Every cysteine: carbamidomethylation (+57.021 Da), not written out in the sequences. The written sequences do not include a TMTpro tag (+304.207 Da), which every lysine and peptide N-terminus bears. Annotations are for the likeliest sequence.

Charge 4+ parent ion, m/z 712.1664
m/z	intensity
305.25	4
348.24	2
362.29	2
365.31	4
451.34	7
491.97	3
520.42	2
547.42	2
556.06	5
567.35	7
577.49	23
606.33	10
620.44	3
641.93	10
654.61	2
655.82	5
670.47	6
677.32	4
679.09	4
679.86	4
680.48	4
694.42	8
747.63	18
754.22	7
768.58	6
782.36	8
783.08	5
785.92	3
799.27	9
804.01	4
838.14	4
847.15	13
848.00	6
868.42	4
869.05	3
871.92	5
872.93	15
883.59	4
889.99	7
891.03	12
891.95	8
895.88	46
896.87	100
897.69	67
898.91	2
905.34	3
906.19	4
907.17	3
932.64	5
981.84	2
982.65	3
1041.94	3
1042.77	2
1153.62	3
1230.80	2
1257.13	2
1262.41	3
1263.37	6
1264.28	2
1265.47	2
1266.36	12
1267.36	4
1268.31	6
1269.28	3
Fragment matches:
451.34	y1
883.59	y2
982.65	y3
754.22	y8++
847.15	y10++
747.63	y12+++
362.29	b1
606.33	b3
1153.62	b5
577.49	b5++
641.93	b6++
670.47	b7++
768.58	b9++
804.01	b10++
868.42	b11++
932.64	b12++
799.27	b14+++
895.88	y11-H2O++ or y11-NH3++
Top hit: GEDKDEGPVAEQVKK, 99%
Mods: only the fixed ones; Theoretical neutral mass: 2844.6339 Da; Error: +0.9 ppm; Share of listed intensity explained: 33%; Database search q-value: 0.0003; Source protein: Ataxin-2-like protein (ATXN2L, Q8WWM7); Location: 642-656; Taxon: Homo sapiens

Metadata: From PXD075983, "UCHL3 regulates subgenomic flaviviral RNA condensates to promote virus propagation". Source species: Homo sapiens. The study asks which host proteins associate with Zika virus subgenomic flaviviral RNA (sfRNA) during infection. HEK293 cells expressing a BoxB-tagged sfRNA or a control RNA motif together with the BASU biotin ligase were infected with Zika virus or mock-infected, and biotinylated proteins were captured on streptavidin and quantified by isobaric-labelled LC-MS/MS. The proteins had been digested by trypsin. The fragmentation method was CID, and the measurements were made on Q Exactive HF. Fragment masses are of low resolution, good to about 0.5 m/z.